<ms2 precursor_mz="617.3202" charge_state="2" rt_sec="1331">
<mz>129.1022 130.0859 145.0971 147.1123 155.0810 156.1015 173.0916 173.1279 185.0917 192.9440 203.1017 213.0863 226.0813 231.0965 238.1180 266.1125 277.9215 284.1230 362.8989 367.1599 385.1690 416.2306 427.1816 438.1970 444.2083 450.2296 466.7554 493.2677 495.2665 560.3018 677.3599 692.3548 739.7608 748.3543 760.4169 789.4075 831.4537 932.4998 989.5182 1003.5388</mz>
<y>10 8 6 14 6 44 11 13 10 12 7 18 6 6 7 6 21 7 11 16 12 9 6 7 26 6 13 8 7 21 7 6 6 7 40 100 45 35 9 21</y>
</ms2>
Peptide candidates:
- ETATAK(+72.02)NDALK (strong)
Bonds covered: 6 of 10
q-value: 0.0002
Measured neutral mass: 1232.626 Da
Stretches of unproven order: E1-T2, N7-L10
Ions assigned:
129.1022: y1-H2O
130.0859: y1-NH3
145.0971: internal TA-CO
147.1123: y1
155.0810: internal TA-H2O
173.0916: internal TA
203.1017: a2
213.0863: b2-H2O
231.0965: b2
284.1230: b3-H2O
385.1690: b4-H2O
416.2306: y7²⁺
466.7554: y8²⁺
493.2677: y9-H2O²⁺
560.3018: y5
760.4169: y6
831.4537: y7
932.4998: y8
1003.5388: y9

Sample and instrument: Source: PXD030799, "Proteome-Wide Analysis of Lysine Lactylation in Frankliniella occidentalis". Species sampled: Frankliniella sp. BIOUG14947-G11. Sample conditions: material: whole insect; extract: anti-lactyllysine immunoaffinity enrichment. Digestion was done with trypsin. Instrument = Q Exactive HF; fragmentation = HCD.